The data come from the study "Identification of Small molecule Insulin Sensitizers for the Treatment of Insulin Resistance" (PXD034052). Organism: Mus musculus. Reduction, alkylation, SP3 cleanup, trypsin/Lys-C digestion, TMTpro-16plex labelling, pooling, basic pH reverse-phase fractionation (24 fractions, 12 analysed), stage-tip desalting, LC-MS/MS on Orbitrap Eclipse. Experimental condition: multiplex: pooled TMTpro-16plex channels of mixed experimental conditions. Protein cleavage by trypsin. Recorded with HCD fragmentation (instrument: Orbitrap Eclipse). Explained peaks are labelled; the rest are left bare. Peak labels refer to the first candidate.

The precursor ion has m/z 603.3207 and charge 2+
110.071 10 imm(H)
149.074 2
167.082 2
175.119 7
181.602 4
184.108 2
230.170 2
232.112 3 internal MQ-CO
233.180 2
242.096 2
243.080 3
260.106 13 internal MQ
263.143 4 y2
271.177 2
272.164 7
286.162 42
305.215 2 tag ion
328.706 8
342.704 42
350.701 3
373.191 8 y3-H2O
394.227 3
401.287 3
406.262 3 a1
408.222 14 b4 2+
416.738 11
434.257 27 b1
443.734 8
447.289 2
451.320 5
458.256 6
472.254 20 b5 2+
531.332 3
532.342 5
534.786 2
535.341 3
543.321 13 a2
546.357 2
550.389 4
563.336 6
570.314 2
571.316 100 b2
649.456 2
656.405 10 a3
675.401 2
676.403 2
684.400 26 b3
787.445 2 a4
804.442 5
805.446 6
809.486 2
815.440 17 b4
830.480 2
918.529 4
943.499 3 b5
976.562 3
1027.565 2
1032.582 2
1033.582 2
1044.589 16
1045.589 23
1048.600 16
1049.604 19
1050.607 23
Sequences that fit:
  [+304.2071]-EHIMQML (0.90)
Precursor mass error: -0.0 ppm
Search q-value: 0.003
Precursor neutral mass: 1204.627 Da
Residues the ladder does not order: M6-L7